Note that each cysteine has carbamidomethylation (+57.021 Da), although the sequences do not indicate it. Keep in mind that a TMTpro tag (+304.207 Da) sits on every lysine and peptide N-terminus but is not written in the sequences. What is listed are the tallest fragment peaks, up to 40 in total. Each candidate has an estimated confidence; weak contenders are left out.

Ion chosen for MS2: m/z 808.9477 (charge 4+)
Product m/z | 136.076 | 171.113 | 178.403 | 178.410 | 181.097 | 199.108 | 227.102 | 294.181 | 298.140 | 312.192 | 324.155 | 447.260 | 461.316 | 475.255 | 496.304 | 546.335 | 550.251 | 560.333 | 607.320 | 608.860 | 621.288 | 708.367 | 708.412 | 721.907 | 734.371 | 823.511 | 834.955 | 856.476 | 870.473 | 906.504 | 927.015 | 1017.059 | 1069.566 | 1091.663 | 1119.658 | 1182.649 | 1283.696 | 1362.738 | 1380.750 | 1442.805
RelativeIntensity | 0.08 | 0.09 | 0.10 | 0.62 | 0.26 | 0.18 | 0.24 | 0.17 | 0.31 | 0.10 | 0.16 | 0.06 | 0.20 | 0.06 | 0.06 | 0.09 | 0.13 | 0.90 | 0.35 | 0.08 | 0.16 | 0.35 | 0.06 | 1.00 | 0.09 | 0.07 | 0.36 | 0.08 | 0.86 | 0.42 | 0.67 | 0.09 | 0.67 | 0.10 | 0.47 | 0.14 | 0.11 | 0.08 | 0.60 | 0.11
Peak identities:
ion	m/z
b11++	721.91
b8++	560.33
b14++	870.47
y9	1069.57
b15++	927.02
y12	1380.75
b8	1119.66
y8	906.50
b13++	834.96
y6	708.37
y5	607.32
PEA internal	298.14
PT-H2O internal	181.10
PE internal	227.10
b1	461.32
PT internal	199.11
LPT-H2O internal	294.18
PPE internal	324.16
PPEPEA internal	621.29
y10	1182.65
PPEPE internal	550.25
b11	1442.81
y11	1283.70
LPT internal	312.19
a8	1091.66
PT-CO internal	171.11
b17-H2O++	1017.06
b9++	608.86
y12-H2O	1362.74
imm Y	136.08
b5	823.51
PTIY internal	475.26
b7++	496.30
Peptide: RPPPAPAQPPEPEALPTIYVVTPTYAR
Assignment confidence: 99%
Other possibilities: none in contention
Modified residues: only the fixed ones
Molecular formula: C144[13C]7H235N35[15N]2O41
Mass error: +0.0 ppm
Matched intensity: 90%
Backbone bonds with an ion: 15 of 26
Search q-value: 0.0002
Protein's organism: Homo sapiens

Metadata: Species sampled: Homo sapiens. Conditions of this sample: strain: HCT116; material: cell lysate; extract: soluble fraction after 48-58 °C heat gradient; multiplexed treatments: water control, O-acetyl-ADP-ribose, ADP-ribose, nicotinamide, NAD, AMP (1 mM each). Digestion: trypsin. Instrument = Orbitrap Fusion Lumos; fragmentation = HCD.